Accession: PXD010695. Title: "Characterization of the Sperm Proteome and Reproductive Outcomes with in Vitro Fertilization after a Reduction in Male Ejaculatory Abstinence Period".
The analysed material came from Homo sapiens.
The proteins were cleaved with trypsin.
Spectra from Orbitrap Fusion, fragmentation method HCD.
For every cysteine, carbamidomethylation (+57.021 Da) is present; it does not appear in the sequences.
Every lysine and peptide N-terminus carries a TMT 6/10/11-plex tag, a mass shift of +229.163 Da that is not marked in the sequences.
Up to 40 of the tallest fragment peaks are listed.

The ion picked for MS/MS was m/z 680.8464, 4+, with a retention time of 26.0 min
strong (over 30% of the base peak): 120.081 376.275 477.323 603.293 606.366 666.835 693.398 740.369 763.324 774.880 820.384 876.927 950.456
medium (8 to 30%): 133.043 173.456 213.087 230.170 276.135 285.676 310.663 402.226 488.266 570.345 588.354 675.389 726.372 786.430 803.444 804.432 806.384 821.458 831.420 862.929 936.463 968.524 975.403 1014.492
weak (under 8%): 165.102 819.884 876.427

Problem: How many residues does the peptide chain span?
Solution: 17 residues in total.

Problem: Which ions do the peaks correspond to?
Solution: [(376.275, "y1"), (477.323, "y2"), (606.366, "y3"), (693.398, "y4"), (821.458, "y5"), (968.524, "y6"), (488.266, "b3"), (603.293, "b4"), (763.324, "b5"), (975.403, "b7"), (666.835, "b8²⁺"), (740.369, "b9²⁺"), (820.384, "b10²⁺"), (876.927, "b11²⁺"), (950.456, "b12²⁺"), (1014.492, "b13²⁺"), (588.354, "y3-H2O"), (675.389, "y4-H2O"), (803.444, "y5-H2O"), (804.432, "y5-NH3"), (402.226, "y5-H2O²⁺"), (213.087, "internal PD"), (276.135, "internal FQ"), (570.345, "internal PDK"), (120.081, "imm(F)"), (133.043, "imm(C(cam))"), (230.170, "tag ion")]

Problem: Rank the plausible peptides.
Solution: NGSDCPDKFCLFQSETK
Match probability: 99%

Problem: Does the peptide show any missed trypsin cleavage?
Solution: missed=1; after K8.

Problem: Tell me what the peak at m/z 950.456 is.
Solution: mz=950.456; ion=b12²⁺; description=the first 12 residues (NGSDCPDKFCLF), charge 2+

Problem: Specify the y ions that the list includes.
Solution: y1, y2, y3, y4, y5 and y6.

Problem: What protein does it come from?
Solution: Lactotransferrin (LTF, P02788), residues 642 to 658.